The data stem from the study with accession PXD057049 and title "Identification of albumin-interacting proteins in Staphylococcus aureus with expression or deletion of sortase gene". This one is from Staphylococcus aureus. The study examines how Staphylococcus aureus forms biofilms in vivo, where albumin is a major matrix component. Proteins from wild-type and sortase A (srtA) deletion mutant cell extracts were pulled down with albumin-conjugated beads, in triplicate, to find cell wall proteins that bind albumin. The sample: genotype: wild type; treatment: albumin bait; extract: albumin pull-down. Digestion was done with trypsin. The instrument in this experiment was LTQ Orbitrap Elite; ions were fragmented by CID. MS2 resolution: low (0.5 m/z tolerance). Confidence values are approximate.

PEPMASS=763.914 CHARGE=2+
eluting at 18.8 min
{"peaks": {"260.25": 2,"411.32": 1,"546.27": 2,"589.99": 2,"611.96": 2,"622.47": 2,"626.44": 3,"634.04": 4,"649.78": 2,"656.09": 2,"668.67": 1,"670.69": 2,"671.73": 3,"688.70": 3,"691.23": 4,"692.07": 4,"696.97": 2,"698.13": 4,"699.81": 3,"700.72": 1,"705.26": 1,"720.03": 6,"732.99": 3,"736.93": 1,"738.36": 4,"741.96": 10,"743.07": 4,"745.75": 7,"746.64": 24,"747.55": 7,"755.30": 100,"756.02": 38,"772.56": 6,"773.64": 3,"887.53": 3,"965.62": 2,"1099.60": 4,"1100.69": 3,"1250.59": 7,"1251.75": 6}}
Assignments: b12-NH3+ at 1250.59, b12-NH3+ iso1 at 1251.75, y7+ at 772.56, b7-NH3+ at 738.36, y10+ at 1099.60, y7+ iso1 at 773.64, y10+ iso1 at 1100.69, y8+ at 887.53, y13++ at 699.81, y2+ at 260.25
Candidate: QGKNPDDVKIGDLK
How sure: secure
Mods: none | Formula: C65H111N19O23 | Share of listed intensity explained: 14% | Cleavages seen: 5 of 13 | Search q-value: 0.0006 | Precursor neutral mass: 1525.813 Da